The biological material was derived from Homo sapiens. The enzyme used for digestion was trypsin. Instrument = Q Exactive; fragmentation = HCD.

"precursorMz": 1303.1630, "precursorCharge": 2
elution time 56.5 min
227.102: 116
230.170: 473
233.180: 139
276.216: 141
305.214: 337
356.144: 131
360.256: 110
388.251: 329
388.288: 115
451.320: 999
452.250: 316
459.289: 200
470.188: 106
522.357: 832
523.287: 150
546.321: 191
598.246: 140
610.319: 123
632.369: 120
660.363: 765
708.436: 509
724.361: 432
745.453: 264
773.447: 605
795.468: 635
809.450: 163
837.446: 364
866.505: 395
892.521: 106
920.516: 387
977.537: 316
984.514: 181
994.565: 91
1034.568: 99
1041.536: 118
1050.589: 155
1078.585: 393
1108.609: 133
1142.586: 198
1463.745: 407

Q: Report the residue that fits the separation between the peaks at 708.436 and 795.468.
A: A residue mass of 87.032, that of serine (S), matches the observed gap of 87.032.

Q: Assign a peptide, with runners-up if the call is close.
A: [TMTpro]-M[Oxidation]ASNIFGTPEENQASWAK[TMTpro], probability 99%

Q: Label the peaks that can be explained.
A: 451.320 (y1) | 522.357 (y2) | 708.436 (y3) | 795.468 (y4) | 866.505 (y5) | 994.565 (y6) | 1108.609 (y7) | 1463.745 (y10) | 452.250 (b1) | 523.287 (b2) | 610.319 (b3) | 724.361 (b4) | 837.446 (b5) | 984.514 (b6) | 1041.536 (b7) | 1142.586 (b8) | 977.537 (y6-NH3) | 459.289 (b2-CH4SO) | 546.321 (b3-CH4SO) | 660.363 (b4-CH4SO) | 773.447 (b5-CH4SO) | 920.516 (b6-CH4SO) | 1078.585 (b8-CH4SO) | 809.450 (a5) | 227.102 (PE internal) | 356.144 (PEE internal) | 470.188 (PEEN internal) | 598.246 (PEENQ internal) | 305.214 (intact tag)

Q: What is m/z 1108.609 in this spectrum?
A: m/z 1108.609 represents y7, namely the last 7 residues (NQASWAK), charge 1+.

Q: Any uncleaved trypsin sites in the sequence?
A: No site was missed.